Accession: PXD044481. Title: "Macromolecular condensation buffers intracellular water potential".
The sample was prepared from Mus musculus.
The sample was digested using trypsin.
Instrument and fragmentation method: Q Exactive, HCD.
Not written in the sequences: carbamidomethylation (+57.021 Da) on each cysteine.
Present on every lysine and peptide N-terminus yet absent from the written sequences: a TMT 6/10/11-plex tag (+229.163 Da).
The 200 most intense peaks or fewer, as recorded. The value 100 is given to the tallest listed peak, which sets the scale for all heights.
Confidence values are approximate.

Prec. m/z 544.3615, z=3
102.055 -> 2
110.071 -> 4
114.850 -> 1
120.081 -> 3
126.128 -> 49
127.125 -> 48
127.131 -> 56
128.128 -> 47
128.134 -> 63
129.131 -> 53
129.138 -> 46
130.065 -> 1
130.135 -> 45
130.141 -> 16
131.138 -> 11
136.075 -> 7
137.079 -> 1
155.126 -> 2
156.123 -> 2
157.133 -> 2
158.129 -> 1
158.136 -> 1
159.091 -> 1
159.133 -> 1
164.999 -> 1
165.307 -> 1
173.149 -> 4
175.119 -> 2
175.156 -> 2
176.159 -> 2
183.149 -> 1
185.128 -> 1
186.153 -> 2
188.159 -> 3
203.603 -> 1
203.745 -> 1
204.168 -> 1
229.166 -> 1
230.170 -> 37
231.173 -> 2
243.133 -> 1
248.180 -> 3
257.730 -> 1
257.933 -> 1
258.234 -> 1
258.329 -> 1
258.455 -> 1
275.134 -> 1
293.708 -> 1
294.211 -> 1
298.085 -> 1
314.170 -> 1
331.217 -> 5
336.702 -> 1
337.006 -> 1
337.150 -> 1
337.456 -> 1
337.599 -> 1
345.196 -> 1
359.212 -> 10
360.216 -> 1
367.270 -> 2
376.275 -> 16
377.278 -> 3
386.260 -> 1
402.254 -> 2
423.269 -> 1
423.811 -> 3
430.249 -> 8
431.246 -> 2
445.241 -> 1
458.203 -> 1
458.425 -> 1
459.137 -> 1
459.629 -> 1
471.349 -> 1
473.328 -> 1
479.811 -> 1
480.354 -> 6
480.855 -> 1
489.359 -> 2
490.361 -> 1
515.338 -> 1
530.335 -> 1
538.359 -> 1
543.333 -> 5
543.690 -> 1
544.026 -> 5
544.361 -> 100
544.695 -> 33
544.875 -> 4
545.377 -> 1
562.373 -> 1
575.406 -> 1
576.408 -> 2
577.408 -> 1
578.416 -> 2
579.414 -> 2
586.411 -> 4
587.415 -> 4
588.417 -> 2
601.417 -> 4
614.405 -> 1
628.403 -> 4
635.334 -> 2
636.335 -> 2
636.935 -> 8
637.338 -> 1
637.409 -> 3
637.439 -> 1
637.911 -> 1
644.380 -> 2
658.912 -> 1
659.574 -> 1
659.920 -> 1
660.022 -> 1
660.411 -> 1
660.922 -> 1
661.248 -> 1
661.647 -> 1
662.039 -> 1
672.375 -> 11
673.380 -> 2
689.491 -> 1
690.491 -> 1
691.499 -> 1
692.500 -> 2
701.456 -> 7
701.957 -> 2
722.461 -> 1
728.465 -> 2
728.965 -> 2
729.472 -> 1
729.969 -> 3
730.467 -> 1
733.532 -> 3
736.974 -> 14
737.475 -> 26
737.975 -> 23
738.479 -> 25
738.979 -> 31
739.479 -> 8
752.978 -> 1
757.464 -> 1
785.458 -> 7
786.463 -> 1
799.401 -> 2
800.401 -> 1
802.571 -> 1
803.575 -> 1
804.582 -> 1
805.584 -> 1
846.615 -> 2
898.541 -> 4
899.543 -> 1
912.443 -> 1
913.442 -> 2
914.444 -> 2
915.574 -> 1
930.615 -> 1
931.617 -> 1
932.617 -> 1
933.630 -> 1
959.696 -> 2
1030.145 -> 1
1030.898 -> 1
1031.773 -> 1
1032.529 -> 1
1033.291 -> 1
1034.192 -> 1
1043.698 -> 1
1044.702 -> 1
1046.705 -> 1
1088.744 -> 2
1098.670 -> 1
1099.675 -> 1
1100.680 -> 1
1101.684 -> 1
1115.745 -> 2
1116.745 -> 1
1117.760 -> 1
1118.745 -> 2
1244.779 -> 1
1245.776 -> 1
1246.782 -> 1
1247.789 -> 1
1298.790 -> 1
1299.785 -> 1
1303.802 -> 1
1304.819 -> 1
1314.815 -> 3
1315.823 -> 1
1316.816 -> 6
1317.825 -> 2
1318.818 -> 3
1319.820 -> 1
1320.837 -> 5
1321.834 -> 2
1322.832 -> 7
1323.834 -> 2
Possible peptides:
  AEELILKK | weak
Peak labels:
102.055  immonium E
126.128  reporter
127.125  reporter
127.131  reporter
128.128  reporter
128.134  reporter
129.131  reporter
129.138  reporter
130.135  reporter
130.141  reporter
131.138  reporter
230.170  whole tag
231.173  whole tag 13C
367.270  y2²⁺
376.275  y1
377.278  y1 13C
402.254  a2
423.811  y3²⁺
430.249  b2
480.354  y4²⁺
480.855  y4²⁺ 13C
538.359  p-H2O³⁺
544.361  p³⁺
544.695  p³⁺ 13C
601.417  y6²⁺
628.403  b7²⁺
644.380  a4
672.375  b4
673.380  b4 13C
733.532  y2
757.464  a5
785.458  b5
786.463  b5 13C
846.615  y3
898.541  b6
899.543  b6 13C
959.696  y4